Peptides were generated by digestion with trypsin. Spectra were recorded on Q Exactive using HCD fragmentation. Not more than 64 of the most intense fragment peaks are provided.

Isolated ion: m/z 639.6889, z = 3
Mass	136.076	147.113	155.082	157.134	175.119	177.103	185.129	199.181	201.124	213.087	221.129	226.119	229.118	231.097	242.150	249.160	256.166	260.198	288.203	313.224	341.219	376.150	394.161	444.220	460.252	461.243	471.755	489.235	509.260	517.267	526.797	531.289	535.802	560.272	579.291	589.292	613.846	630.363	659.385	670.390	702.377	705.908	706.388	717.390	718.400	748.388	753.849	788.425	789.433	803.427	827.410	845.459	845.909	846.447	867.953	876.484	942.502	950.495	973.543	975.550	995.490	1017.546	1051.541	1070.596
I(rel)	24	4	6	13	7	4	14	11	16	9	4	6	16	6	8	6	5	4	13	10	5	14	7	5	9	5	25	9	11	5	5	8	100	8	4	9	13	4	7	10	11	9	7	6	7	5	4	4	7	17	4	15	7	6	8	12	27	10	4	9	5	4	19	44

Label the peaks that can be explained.
136.076 imm Y
147.113 y1
213.087 b2-H2O
226.119 int PGA
231.097 b2
242.150 int ALG
341.219 int ALGV
376.150 b3-H2O
394.161 b3
489.235 b4-H2O
526.797 y11-H2O++
535.802 y11++
560.272 b5-H2O
613.846 y13++
659.385 y6
670.390 y14++
705.908 y15++
748.388 b7
973.543 y10
1070.596 y11

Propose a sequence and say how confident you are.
{"ETYLALGVPGASVAEGVRK": 0.99}

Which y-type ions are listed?
y1, y6, y10, y11, y13, y14 and y15.

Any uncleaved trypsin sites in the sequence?
It contains 1, located after R18.

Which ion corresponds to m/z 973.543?
mz=973.543; ion=y10; description=the last 10 residues (GASVAEGVRK), charge 1+

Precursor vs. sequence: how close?
The m/z calculates to 639.6862, so the error is +4.2 ppm.